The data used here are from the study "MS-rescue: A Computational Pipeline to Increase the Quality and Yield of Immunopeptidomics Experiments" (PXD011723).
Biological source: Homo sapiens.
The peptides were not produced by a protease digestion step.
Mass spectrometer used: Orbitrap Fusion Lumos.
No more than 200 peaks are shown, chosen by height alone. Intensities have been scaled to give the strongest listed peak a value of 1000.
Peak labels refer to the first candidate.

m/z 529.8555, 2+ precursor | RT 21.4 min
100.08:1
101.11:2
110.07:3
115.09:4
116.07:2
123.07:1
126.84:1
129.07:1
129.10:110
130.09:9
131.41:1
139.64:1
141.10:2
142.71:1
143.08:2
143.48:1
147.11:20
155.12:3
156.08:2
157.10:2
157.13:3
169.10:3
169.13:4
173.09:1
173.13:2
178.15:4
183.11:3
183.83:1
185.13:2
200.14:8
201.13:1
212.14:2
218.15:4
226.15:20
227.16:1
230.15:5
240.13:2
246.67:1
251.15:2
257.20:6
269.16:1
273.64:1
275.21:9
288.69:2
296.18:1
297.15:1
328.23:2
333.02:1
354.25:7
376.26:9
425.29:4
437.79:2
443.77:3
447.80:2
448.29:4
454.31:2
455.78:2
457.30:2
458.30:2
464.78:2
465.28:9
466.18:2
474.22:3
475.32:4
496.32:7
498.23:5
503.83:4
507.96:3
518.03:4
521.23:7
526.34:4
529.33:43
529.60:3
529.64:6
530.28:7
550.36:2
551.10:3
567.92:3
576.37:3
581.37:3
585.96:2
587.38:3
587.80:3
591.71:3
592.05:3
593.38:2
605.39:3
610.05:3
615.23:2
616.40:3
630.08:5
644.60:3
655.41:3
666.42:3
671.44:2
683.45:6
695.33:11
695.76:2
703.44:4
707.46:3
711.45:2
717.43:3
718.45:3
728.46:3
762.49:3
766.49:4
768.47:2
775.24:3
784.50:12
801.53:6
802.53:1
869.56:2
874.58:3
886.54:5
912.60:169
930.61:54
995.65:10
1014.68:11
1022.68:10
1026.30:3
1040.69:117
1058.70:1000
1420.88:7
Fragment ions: 101.11 immonium K, 129.10 y1-18, 130.09 y1-17, 147.11 y1, 157.13 a2, 185.13 b2, 230.15 y4-18^2, 257.20 y2-18, 275.21 y2, 376.26 y3, 437.79 y7^2, 447.80 b8-18^2, 448.29 b8-17^2, 454.31 b4, 587.38 y5-18, 605.39 y5, 666.42 b6-17, 683.45 b6, 766.49 b7-18, 784.50 b7, 874.58 y7, 912.60 b8, 1058.70 p
Leading candidate: ALIRKTTKK
Est. probability: 0.90
Other contenders: none
Chemical formula: C47H91N15O12 | Mass error: -0.7 ppm | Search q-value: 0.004 | Protein's organism: Homo sapiens | Precursor neutral mass: 1057.696 Da